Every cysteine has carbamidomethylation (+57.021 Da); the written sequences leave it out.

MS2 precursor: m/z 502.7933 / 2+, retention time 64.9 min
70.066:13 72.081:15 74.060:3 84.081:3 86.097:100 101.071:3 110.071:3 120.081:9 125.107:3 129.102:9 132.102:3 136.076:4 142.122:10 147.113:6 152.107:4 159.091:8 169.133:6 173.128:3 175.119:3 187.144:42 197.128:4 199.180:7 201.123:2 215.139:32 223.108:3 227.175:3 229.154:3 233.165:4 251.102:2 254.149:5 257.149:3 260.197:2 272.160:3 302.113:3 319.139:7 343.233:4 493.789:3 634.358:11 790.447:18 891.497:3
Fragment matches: y1 (147.113), y2 (260.197), y5 (634.358), y7 (790.447), y8 (891.497), b2 (215.139), b3 (272.160), y1-H2O (129.102), b2-H2O (197.128), b3-H2O (254.149), a2 (187.144), precursor-H2O++ (493.789), int VT-CO (173.128), int IL-CO (199.180), int VT (201.123), int IL (227.175), immonium V (72.081), immonium T (74.060), immonium K-NH3 (84.081), immonium L/I (86.097)
Best hit: LTGVTCILK
Conf.: very high, 99%
Other contenders: none
PTMs: only the fixed ones | Formula: C44H81N11O13S | Mass error: -1.5 ppm | Intensity explained: 73% | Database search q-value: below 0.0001 | Measured neutral mass: 1003.572 Da

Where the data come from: The sample originates from Cryptococcus neoformans VNI. The sample: strain: clinical isolate 2807 (VNI); material: cytoplasmic protein extract of yeast cells; medium: minimal medium. Digestion of the proteins employed trypsin. Acquired on Q Exactive HF.